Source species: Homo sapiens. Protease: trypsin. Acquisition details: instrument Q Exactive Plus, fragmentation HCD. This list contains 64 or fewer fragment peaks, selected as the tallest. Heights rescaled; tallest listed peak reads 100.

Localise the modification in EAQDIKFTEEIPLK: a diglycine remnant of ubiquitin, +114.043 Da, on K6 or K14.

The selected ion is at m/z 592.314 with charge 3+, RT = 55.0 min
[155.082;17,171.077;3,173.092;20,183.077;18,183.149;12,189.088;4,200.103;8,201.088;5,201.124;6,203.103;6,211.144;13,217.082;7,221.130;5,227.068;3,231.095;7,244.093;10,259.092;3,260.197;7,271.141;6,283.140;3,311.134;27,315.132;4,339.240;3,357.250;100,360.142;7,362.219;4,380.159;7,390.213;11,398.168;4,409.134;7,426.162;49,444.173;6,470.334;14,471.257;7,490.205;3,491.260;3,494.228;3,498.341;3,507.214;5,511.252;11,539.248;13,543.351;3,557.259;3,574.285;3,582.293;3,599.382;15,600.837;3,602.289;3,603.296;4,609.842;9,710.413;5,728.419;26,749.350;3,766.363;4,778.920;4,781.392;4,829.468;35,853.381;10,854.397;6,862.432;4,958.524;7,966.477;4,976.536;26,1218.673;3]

The observation of y3+ at 357.250, y6+ at 728.419 and y7+ at 829.468 is consistent with K6 and inconsistent with K14. site: K6 | peptide: EAQDIK[GG]FTEEIPLK.

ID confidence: 99%
Interpreted peaks:
m/z 357.25: y3+
m/z 426.16: b4-H2O+
m/z 829.47: y7+
m/z 311.13: b3-H2O+
m/z 728.42: y6+
m/z 976.54: y8+
m/z 173.09: a2+
m/z 183.08: b2-H2O+
m/z 599.38: y5+
m/z 470.33: y4+
m/z 211.14: internal-IP
m/z 539.25: b5-H2O+
m/z 183.15: internal-IP-CO
m/z 390.21: internal-K[GG]F
m/z 244.09: internal-QD
m/z 609.84: y9++
m/z 200.10: internal-AQ
m/z 360.14: internal-TEE
m/z 471.26: internal-DIK[GG]
m/z 260.20: y2+
m/z 958.52: y8-H2O+
m/z 444.17: b4+
m/z 201.09: b2+
m/z 710.41: y6-H2O+
m/z 315.13: internal-AQD
m/z 781.39: b6-H2O+
m/z 362.22: internal-K[GG]F-CO
m/z 778.92: y12-H2O++
m/z 600.84: y9-H2O++
m/z 259.09: internal-EE
m/z 557.26: b5+
m/z 339.24: y3-H2O+
m/z 491.26: internal-K[GG]FT
m/z 1218.67: y9+